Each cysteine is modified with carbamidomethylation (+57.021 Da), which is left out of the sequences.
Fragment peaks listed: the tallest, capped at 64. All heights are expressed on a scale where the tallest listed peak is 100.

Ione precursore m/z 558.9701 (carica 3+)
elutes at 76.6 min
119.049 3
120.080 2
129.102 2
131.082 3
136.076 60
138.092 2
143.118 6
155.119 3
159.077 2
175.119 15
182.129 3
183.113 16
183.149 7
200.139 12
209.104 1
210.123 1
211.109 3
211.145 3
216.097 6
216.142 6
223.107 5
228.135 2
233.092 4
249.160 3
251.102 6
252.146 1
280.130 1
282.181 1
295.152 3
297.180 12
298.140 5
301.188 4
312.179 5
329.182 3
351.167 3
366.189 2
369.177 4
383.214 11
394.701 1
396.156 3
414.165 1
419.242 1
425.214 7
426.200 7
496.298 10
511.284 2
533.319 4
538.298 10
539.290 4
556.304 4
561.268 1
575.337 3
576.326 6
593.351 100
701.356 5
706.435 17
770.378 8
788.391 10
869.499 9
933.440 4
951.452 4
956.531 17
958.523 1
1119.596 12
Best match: QVSAGIYSYLPLAHR (confidence 99%)
Error: -0.3 ppm | Explained intensity: 83% | Protein: Proline--tRNA ligase (proS, Q8DSJ9)
Fragment ions:
119.049 3 = ?
120.080 2 = ?
129.102 2 = ?
131.082 3 = int(SA-CO)
136.076 60 = Imm-Y
138.092 2 = ?
143.118 6 = ?
155.119 3 = ?
159.077 2 = int(SA)
175.119 15 = y1
182.129 3 = ?
183.113 16 = ?
183.149 7 = int(LP-CO)
200.139 12 = a2
209.104 1 = int(AH)
210.123 1 = b2-H2O
211.109 3 = b2-NH3
211.145 3 = int(LP)
216.097 6 = int(SAG)
216.142 6 = ?
223.107 5 = int(YS-CO)
228.135 2 = b2
233.092 4 = int(YS-H2O)
249.160 3 = ?
251.102 6 = int(YS)
252.146 1 = ?
280.130 1 = ?
282.181 1 = int(PLA)
295.152 3 = y2-NH3
297.180 12 = y5++
298.140 5 = b3-NH3
301.188 4 = ?
312.179 5 = y2
329.182 3 = int(SAGI)
351.167 3 = ?
366.189 2 = y3-NH3
369.177 4 = b4-NH3
383.214 11 = y3
394.701 1 = ?
396.156 3 = int(YSY-H2O)
414.165 1 = int(YSY)
419.242 1 = int(PLAH)
425.214 7 = b5-H2O
426.200 7 = b5-NH3
496.298 10 = y4
511.284 2 = ?
533.319 4 = ?
538.298 10 = b6-H2O
539.290 4 = ?
556.304 4 = b6
561.268 1 = ?
575.337 3 = ?
576.326 6 = y5-NH3
593.351 100 = y5
701.356 5 = b7-H2O
706.435 17 = y6
770.378 8 = ?
788.391 10 = b8-H2O
869.499 9 = y7
933.440 4 = ?
951.452 4 = b9-H2O
956.531 17 = y8
958.523 1 = ?
1119.596 12 = y9

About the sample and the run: Sample organism: Streptococcus mutans serotype C. Cleavage enzyme: trypsin. MS used: Q Exactive HF.